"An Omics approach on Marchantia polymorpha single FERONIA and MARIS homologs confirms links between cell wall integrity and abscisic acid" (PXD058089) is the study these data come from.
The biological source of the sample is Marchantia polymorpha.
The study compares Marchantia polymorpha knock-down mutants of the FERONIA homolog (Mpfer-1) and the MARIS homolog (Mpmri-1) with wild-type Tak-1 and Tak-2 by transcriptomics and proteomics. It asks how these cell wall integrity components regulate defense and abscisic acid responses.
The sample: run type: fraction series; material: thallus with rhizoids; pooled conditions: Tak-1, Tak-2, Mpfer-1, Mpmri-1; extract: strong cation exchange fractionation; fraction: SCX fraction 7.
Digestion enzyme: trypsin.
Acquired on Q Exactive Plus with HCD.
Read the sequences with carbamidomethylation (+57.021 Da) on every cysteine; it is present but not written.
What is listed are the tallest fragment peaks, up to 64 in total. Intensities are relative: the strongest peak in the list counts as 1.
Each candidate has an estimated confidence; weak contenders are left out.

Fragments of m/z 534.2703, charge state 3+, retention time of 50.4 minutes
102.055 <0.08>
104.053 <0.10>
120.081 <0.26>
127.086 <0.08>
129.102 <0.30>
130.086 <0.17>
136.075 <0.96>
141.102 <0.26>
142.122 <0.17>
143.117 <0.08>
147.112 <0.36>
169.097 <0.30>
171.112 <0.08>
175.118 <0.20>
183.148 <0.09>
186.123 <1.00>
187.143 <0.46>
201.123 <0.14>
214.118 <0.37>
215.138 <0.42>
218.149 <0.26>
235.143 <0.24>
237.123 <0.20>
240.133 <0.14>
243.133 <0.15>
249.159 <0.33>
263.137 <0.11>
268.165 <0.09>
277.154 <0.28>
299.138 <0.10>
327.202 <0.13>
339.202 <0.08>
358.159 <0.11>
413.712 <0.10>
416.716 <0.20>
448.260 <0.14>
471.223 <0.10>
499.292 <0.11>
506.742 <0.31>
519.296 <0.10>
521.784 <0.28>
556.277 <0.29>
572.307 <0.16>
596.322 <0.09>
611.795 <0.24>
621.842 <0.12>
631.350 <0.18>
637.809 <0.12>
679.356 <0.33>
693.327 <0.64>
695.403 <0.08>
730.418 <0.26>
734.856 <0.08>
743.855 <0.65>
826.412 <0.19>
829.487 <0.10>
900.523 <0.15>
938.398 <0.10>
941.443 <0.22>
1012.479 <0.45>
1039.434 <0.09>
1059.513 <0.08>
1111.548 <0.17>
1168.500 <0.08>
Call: NVLYVADTENHAVR
Confidence: 0.90
Modified residues: none
Molecular formula: C69H109N21O23
Theoretical neutral mass: 1599.8005 Da
Precursor error: -7.1 ppm
Explained intensity: 35%
Backbone bonds with an ion: 8 of 13
Neutral mass: 1599.789 Da
Residues whose order the peaks leave open: N1-V2, T8-E9, N10-V13
Labelled peaks: y1 = 175.118; y5 = 596.322; y7 = 826.412; y7 2+ = 413.712; y8 = 941.443; y8 2+ = 471.223; y9 = 1012.479; y9 2+ = 506.742; y10 = 1111.548; y10 2+ = 556.277; y11 2+ = 637.809; b2 = 214.118; b3 = 327.202; b5-NH3 = 572.307; a2 = 186.123; immonium E = 102.055; immonium Y = 136.075